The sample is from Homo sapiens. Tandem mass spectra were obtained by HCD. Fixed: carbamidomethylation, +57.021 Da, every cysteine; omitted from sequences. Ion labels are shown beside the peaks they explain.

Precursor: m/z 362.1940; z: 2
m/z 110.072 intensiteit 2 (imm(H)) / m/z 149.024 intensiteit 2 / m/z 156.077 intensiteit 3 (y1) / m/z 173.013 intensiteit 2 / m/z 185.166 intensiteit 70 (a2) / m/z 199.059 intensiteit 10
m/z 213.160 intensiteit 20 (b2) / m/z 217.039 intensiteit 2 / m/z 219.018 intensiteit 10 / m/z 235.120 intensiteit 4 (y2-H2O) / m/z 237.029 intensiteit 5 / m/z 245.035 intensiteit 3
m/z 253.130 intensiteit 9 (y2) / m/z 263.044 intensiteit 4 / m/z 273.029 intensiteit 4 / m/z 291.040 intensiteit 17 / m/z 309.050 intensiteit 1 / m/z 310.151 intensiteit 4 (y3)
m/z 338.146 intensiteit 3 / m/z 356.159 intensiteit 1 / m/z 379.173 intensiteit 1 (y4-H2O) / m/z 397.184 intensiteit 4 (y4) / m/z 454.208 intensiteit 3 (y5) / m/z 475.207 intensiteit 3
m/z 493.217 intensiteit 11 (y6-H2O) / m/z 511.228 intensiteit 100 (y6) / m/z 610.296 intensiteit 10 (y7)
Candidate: LVGGSGPH
ID confidence: high, 99%
Molecular formula: C31H50N10O10; Precursor mass error: +3.2 ppm; Bonds covered: 7 of 7; Precursor neutral mass: 722.373 Da